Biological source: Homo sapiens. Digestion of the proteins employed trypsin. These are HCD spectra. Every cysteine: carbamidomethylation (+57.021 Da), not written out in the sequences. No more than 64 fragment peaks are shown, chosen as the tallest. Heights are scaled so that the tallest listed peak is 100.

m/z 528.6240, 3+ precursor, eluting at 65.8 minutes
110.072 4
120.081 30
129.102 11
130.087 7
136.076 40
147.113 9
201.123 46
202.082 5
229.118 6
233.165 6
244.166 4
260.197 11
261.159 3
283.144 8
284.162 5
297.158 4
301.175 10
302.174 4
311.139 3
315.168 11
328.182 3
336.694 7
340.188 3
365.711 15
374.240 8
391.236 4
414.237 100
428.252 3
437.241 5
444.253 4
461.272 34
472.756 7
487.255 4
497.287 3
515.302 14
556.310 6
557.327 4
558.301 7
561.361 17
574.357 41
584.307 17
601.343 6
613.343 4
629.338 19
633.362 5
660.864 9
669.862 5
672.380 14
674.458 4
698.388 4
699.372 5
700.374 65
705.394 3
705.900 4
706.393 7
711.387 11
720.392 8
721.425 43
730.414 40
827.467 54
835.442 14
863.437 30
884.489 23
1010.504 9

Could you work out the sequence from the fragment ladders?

The precursor ion (m/z 528.6240, charge 3+) has a neutral mass of 1582.850 Da.

y series, C-terminal residue first, counted from water plus a proton (19.018):
y1 147.113: +128.095 = K
y2 260.197: +113.084 = L/I
y3 374.240: +114.043 = N
y4 461.272: +87.032 = S
y5 574.357: +113.085 = L/I
y6 721.425: +147.068 = F
y7 884.489: +163.064 = Y
Interval from the last y ion to the full peptide (MH+): 699.37 = a gap, left open

b ladder from the N-terminus, baseline proton = 1.007:
b 444.253: +443.246 = a gap, left open
b 558.301: +114.048 = N
b 629.338: +71.037 = A
b 700.374: +71.036 = A
b 863.437: +163.063 = Y
b 1010.504: +147.067 = F

Combined: [443.246]NAAYFLSNLK. These steps give only the mass of each gap. Mass does not tell L from I, so L stands for either.

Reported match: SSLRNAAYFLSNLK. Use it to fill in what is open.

The gap of 443.246 is SSLR, calculated 443.249.
The peptide's calculated mass is 1582.847 Da.

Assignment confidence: 99%
Explained peaks: 120.081 -> imm. F, 129.102 -> y1-H2O, 130.087 -> y1-NH3, 136.076 -> imm. Y, 147.113 -> y1, 201.123 -> int. SL, 202.082 -> int. SN, 233.165 -> int. FL-CO, 260.197 -> y2, 261.159 -> int. FL, 283.144 -> int. YF-CO, 311.139 -> int. YF, 315.168 -> b6²⁺, 374.240 -> y3, 428.252 -> int. LSNL, 444.253 -> b4, 461.272 -> y4, 557.327 -> y5-NH3, 558.301 -> b5, 574.357 -> y5, 601.343 -> a6, 629.338 -> b6, 672.380 -> a7, 700.374 -> b7, 705.394 -> y12²⁺, 705.900 -> y12²⁺ M+1, 721.425 -> y6, 835.442 -> a8, 863.437 -> b8, 884.489 -> y7, 1010.504 -> b9